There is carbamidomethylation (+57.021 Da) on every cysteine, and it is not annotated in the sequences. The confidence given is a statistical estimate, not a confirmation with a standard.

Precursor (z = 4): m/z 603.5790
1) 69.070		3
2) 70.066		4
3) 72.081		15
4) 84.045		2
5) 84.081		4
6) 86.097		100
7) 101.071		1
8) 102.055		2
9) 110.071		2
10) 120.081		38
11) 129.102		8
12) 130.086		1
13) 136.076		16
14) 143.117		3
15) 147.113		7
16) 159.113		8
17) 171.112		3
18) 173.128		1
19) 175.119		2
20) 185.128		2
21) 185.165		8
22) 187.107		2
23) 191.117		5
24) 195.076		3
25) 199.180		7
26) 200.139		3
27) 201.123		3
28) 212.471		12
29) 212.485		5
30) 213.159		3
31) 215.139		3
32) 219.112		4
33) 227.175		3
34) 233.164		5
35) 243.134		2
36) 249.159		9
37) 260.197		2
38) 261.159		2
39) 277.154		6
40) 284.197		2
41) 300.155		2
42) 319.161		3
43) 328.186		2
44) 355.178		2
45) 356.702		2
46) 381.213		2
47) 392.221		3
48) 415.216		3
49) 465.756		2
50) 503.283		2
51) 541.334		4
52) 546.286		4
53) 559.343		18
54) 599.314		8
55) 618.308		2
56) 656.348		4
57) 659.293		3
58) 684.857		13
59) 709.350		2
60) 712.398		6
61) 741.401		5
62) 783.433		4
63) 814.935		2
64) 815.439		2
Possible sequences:
#1 KVENAGIAFIGPRPETIDALGDK 0.90
Mods: none | Elemental formula: C107H175N29O34 | Calculated mass: 2410.2856 Da | Explained intensity: 66% | Backbone bonds with an ion: 10 of 22 | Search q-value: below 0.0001 | Species: Cryptococcus neoformans | Order not fixed by the main ion series: K1-G6, P12-I17, A19-L20, G21-D22
Annotated peaks: 70.066 [imm. P] | 72.081 [imm. V] | 84.045 [imm. E-H2O] | 84.081 [imm. K-NH3] | 86.097 [imm. L/I] | 102.055 [imm. E] | 120.081 [imm. F] | 129.102 [y1-H2O] | 130.086 [y1-NH3] | 143.117 [int. GI-CO] | 147.113 [y1] | 171.112 [int. GI] | 185.128 [int. IA] | 191.117 [int. AF-CO] | 215.139 [int. TI] | 219.112 [int. AF] | 233.164 [int. FI-CO] | 261.159 [int. FI] | 300.155 [int. IDA] | 319.161 [y3] | 356.702 [b7^2+] | 392.221 [b8^2+] | 415.216 [y4-NH3] | 465.756 [b9^2+] | 503.283 [y5] | 599.314 [b6] | 618.308 [y6] | 656.348 [y12^2+] | 684.857 [y13^2+] | 712.398 [b7] | 741.401 [y14^2+] | 783.433 [b8] | 814.935 [y15^2+] | 815.439 [y15^2+ 13C]

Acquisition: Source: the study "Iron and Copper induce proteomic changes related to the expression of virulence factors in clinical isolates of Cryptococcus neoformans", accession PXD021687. The origin of the sample is Cryptococcus neoformans VNI. The sample: strain: clinical isolate 2807 (VNI); material: cytoplasmic protein extract of yeast cells; medium: minimal medium. Digestion enzyme: trypsin. Recorded on Q Exactive HF.